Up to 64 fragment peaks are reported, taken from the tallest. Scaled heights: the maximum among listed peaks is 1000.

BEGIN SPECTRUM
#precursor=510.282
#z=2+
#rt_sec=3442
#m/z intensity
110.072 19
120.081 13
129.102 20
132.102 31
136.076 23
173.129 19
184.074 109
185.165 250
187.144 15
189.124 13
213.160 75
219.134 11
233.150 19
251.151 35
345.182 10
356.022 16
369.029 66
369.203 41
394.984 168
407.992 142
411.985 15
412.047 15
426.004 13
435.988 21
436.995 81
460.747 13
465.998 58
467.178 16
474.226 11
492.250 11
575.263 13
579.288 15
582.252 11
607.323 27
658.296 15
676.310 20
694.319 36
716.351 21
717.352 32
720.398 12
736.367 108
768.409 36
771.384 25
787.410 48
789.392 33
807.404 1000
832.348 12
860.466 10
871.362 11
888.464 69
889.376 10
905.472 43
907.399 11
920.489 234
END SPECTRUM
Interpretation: VLAERMSTI (prob. 0.99)
PTMs: none | Elemental formula: C43H78N12O14S | Calculated monoisotopic mass: 1018.5481 Da | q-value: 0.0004 | Neutral mass: 1018.549 Da | Residues the ladder does not order: R5-S7
Peak assignments: 132.102: y1 | 233.150: y2 | 607.323: y5 | 736.367: y6 | 807.404: y7 | 920.489: y8 | 460.747: y8(2+) | 213.160: b2 | 787.410: b7 | 888.464: b8 | 789.392: y7-H2O | 185.165: a2 | 860.466: a8

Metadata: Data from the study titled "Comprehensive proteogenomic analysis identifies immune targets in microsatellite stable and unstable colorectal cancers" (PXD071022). Species: Homo sapiens. The sample: material: primary tumor tissue (colon); clinical group: colorectal adenocarcinoma; extract: HLA class I peptides (W6/32 immunoprecipitation). Undigested sample; no protease applied. Spectrometer: Orbitrap Ascend.